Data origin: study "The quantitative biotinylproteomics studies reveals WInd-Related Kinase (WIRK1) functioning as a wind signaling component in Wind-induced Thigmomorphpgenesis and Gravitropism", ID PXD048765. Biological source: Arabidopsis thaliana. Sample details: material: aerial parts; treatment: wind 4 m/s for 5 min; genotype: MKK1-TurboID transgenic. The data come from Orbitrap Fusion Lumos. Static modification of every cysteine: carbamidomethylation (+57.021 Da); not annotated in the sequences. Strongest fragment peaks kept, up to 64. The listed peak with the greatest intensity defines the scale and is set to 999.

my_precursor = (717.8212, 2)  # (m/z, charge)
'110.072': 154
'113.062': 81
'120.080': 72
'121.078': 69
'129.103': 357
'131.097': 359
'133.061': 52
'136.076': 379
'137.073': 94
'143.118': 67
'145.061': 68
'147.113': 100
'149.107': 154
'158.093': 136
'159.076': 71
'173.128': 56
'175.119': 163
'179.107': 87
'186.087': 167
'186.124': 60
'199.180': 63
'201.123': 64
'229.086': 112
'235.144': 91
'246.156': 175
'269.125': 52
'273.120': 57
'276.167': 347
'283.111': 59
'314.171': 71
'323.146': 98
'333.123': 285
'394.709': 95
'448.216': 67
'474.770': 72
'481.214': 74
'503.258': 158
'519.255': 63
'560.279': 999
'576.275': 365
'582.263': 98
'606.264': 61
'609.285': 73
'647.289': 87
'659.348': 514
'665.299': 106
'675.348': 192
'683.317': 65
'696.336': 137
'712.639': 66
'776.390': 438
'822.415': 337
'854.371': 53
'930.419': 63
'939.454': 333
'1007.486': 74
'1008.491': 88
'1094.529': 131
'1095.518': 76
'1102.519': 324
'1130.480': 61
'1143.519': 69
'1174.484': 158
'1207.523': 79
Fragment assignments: y1 at 175.119 | y2 at 276.167 | y4 at 448.216 | y5 at 519.255 | y6 at 576.275 | y7 at 675.348 | y8 at 776.390 | y9 at 939.454 | y10 at 1102.519 | b2 at 186.087 | b3 at 333.123 | b3-CH4SO at 269.125 | a2 at 158.093 | Imm-Y at 136.076
Best match: NAM(+15.99)YYTVGAGDTR - almost certain, 99%
Modified residues: oxidation on M3; Chemical formula: C60H91N17O22S; Cleavages seen: 10 of 12; Source protein: Histone acetyltransferase HAC1 (HAC1, Q9C5X9); Taxon: Arabidopsis thaliana; Neutral mass: 1433.628 Da; Order not shown by the fragments: N1-A2, G10-D11